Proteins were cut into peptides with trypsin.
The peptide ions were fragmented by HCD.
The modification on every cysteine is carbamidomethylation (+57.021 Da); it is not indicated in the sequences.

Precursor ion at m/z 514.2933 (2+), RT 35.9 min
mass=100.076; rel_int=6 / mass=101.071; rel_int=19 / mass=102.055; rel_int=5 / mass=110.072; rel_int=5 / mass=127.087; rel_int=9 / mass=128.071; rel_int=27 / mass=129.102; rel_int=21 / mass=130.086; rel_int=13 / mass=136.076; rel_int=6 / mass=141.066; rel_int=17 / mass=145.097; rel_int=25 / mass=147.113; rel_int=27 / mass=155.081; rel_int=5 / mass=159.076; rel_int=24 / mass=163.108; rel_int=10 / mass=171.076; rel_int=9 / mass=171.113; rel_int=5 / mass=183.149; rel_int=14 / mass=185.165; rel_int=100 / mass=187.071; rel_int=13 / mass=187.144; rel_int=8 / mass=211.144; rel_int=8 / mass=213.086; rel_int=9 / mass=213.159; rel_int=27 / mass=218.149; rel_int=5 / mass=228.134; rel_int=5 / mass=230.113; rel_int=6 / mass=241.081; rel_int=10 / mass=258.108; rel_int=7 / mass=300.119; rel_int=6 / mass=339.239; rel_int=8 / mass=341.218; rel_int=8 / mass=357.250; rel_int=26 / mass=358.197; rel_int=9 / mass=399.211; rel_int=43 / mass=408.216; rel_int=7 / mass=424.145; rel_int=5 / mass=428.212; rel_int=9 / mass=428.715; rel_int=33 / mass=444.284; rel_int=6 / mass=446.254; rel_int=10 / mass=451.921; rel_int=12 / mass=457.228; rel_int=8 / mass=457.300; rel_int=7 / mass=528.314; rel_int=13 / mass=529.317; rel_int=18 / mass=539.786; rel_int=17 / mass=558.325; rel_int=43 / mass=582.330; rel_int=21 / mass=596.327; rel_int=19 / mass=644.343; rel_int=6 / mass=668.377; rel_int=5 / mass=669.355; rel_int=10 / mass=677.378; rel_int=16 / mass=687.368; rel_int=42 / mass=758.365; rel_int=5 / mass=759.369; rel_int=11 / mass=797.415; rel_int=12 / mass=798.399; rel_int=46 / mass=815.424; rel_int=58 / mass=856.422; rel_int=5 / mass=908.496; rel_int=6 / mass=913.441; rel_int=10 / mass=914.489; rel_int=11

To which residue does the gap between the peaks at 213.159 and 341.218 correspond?
The residue matching the gap of 128.059 is glutamine (Q), residue mass 128.059.

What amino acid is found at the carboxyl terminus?
Lysine (K).

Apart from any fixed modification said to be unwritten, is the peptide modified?
No, nothing to report.

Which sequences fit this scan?
1) LVQEGGSPIK (99%)

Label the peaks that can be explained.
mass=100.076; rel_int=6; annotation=? / mass=101.071; rel_int=19; annotation=Q immonium / mass=102.055; rel_int=5; annotation=E immonium / mass=110.072; rel_int=5; annotation=? / mass=127.087; rel_int=9; annotation=? / mass=128.071; rel_int=27; annotation=? / mass=129.102; rel_int=21; annotation=y1-H2O / mass=130.086; rel_int=13; annotation=y1-NH3 / mass=136.076; rel_int=6; annotation=? / mass=141.066; rel_int=17; annotation=? / mass=145.097; rel_int=25; annotation=? / mass=147.113; rel_int=27; annotation=y1 / mass=155.081; rel_int=5; annotation=? / mass=159.076; rel_int=24; annotation=int EG-CO / mass=163.108; rel_int=10; annotation=? / mass=171.076; rel_int=9; annotation=? / mass=171.113; rel_int=5; annotation=? / mass=183.149; rel_int=14; annotation=int PI-CO / mass=185.165; rel_int=100; annotation=a2 / mass=187.071; rel_int=13; annotation=int EG / mass=187.144; rel_int=8; annotation=? / mass=211.144; rel_int=8; annotation=int PI / mass=213.086; rel_int=9; annotation=? / mass=213.159; rel_int=27; annotation=b2 / mass=218.149; rel_int=5; annotation=? / mass=228.134; rel_int=5; annotation=int VQ / mass=230.113; rel_int=6; annotation=int QE-CO / mass=241.081; rel_int=10; annotation=? / mass=258.108; rel_int=7; annotation=int QE / mass=300.119; rel_int=6; annotation=? / mass=339.239; rel_int=8; annotation=y3-H2O / mass=341.218; rel_int=8; annotation=b3 / mass=357.250; rel_int=26; annotation=y3 / mass=358.197; rel_int=9; annotation=? / mass=399.211; rel_int=43; annotation=y8-H2O²⁺ / mass=408.216; rel_int=7; annotation=y8²⁺ / mass=424.145; rel_int=5; annotation=? / mass=428.212; rel_int=9; annotation=? / mass=428.715; rel_int=33; annotation=? / mass=444.284; rel_int=6; annotation=y4 / mass=446.254; rel_int=10; annotation=? / mass=451.921; rel_int=12; annotation=? / mass=457.228; rel_int=8; annotation=? / mass=457.300; rel_int=7; annotation=? / mass=528.314; rel_int=13; annotation=? / mass=529.317; rel_int=18; annotation=? / mass=539.786; rel_int=17; annotation=? / mass=558.325; rel_int=43; annotation=y6 / mass=582.330; rel_int=21; annotation=? / mass=596.327; rel_int=19; annotation=? / mass=644.343; rel_int=6; annotation=? / mass=668.377; rel_int=5; annotation=? / mass=669.355; rel_int=10; annotation=y7-H2O / mass=677.378; rel_int=16; annotation=? / mass=687.368; rel_int=42; annotation=y7 / mass=758.365; rel_int=5; annotation=? / mass=759.369; rel_int=11; annotation=? / mass=797.415; rel_int=12; annotation=y8-H2O / mass=798.399; rel_int=46; annotation=y8-NH3 / mass=815.424; rel_int=58; annotation=y8 / mass=856.422; rel_int=5; annotation=? / mass=908.496; rel_int=6; annotation=? / mass=913.441; rel_int=10; annotation=? / mass=914.489; rel_int=11; annotation=y9

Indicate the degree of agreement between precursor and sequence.
Referenced to the computed m/z of 514.2928, the error is +1.1 ppm.

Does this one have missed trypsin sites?
No missed cleavages.